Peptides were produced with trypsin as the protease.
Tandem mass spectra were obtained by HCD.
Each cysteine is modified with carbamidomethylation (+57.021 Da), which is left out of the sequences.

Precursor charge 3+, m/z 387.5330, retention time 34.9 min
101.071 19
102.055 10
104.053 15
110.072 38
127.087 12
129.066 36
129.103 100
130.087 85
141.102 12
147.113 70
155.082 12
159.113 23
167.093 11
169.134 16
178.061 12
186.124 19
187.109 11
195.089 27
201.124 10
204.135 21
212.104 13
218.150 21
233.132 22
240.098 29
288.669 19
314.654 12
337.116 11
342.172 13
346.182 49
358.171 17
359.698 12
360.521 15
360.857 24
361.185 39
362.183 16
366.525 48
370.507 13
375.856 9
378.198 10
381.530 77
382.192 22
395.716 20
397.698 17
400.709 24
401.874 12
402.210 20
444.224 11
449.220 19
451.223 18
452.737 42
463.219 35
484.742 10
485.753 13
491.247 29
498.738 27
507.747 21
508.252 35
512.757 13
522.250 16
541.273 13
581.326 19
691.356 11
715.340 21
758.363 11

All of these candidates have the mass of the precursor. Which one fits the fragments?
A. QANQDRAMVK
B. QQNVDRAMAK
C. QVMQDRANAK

Which one? B, QQNVDRAMAK. In terms of matched b and y ions, the counts are 2 for A, 8 for B and 4 for C.

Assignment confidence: 99%
Peak identities: {"a(1)": 101.07, "imm(M)": 104.05, "y(1)-H2O": 129.10, "y(1)-NH3": 130.09, "y(1)": 147.11, "y(2)-NH3": 201.12, "y(2)": 218.15, "b(2)-NH3": 240.10, "y(5)²⁺": 288.67, "y(6)²⁺": 346.18, "b(6)-H2O²⁺": 362.18, "parent-H2O³⁺": 381.53, "y(7)²⁺": 395.72, "b(7)-H2O²⁺": 397.70, "y(8)-NH3²⁺": 444.22, "y(8)²⁺": 452.74, "b(8)-H2O²⁺": 463.22, "b(9)-H2O²⁺": 498.74, "b(9)²⁺": 507.75, "y(9)-NH3²⁺": 508.25, "y(6)": 691.36}